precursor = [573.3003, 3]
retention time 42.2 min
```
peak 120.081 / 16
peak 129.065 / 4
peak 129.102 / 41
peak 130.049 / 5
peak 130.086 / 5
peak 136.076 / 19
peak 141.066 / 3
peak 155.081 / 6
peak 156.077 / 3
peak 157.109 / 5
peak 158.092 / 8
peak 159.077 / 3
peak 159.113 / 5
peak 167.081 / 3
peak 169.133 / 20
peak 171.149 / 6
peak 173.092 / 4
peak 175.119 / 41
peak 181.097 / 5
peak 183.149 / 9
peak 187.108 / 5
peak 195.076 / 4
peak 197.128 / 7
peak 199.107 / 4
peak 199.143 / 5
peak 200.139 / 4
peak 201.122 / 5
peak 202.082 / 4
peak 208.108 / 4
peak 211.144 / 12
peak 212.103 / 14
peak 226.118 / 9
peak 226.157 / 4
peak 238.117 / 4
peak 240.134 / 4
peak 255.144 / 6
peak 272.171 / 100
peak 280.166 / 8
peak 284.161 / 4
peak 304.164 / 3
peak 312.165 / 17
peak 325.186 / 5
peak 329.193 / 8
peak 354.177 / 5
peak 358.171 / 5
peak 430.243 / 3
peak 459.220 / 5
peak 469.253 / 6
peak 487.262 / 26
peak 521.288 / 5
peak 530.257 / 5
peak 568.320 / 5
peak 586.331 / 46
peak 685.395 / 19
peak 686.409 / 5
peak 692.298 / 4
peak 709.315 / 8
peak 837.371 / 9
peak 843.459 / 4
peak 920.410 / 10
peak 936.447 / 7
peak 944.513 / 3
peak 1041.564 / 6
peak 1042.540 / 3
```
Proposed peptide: SNKESYPNIVVGTPGR - 0.98
PTMs: none | Molecular formula: C74H120N22O25 | Calculated monoisotopic mass: 1716.8795 Da | Precursor mass error: -0.2 ppm | Cleavages seen: 10 of 15 | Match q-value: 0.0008 | Specificity: one end was not made by the enzyme | Stretches of unproven order: S1-N2, K3-E4, S5-Y6, P7-N8, P14-G15
Interpreted peaks: 136.076 = Imm-Y, 157.109 = y1-H2O, 158.092 = y1-NH3, 175.119 = y1, 202.082 = b2, 312.165 = b3-H2O, 325.186 = int. PNI, 329.193 = y3, 430.243 = y4, 459.220 = b4, 469.253 = y5-H2O, 487.262 = y5, 568.320 = y6-H2O, 586.331 = y6, 685.395 = y7, 709.315 = b6, 920.410 = b8

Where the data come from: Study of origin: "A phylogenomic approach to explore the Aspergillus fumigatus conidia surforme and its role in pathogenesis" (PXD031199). Conditions of this sample: material: conidial surface peptides (trypsin shaving); medium: potato dextrose agar. Enzymatic digestion was performed using trypsin. Instrument: Q Exactive HF.